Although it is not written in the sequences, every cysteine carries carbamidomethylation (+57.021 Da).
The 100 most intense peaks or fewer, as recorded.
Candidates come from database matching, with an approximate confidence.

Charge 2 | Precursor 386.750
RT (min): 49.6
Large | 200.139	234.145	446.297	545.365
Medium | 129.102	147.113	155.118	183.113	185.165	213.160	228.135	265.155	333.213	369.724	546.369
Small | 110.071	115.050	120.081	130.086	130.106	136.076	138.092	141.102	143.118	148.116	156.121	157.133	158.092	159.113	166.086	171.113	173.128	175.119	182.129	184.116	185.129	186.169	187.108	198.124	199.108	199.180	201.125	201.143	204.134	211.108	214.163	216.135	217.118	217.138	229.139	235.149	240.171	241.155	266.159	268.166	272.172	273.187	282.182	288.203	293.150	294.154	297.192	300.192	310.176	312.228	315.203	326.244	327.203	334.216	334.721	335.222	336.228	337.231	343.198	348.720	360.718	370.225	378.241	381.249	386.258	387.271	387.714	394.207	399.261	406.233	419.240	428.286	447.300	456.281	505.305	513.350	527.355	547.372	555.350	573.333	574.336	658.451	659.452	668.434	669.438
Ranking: {"NLVLVSK": "confident, 99%"}
Mods: none
Molecular formula: C35H65N9O10
Intensity explained: 69%
Protein match: Protein RecA (recA, A0A857DHV0)
Observed mass: 771.485 Da
Order not shown by the fragments: none
Fragment ions: 129.10 y1-H2O+; 130.09 y1-NH3+; 130.11 y1-H2O+ iso1; 147.11 y1+; 148.12 y1+ iso1; 159.11 VS-CO internal; 185.17 LV-CO internal; 186.17 LV-CO internal iso1; 187.11 VS internal; 200.14 a2+; 201.14 a2+ iso1; 211.11 b2-NH3+; 213.16 LV internal; 214.16 LV internal iso1; 216.14 y2-H2O+; 217.12 y2-NH3+; 217.14 y2-H2O+ iso1; 228.14 b2+; 229.14 b2+ iso1; 234.15 y2+; 235.15 y2+ iso1; 273.19 y5++; 282.18 LVS-H2O internal; 300.19 LVS internal; 310.18 b3-NH3+; 312.23 VLV internal; 315.20 y3-H2O+; 326.24 LVL internal; 327.20 b3+; 333.21 y3+; 334.22 y3+ iso1; 378.24 precursor-NH3++; 399.26 VLVS internal; 428.29 y4-H2O+; 446.30 y4+; 447.30 y4+ iso1; 527.36 y5-H2O+; 545.37 y5+; 546.37 y5+ iso1; 547.37 y5+ iso2; 658.45 y6+; 659.45 y6+ iso1

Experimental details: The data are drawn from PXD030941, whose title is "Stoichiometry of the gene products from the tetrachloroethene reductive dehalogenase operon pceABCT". The sample was obtained from Dehalobacter restrictus. Peptides were produced with trypsin as the protease. The measurements used Orbitrap Exploris 480 as the mass spectrometer and HCD for fragmentation.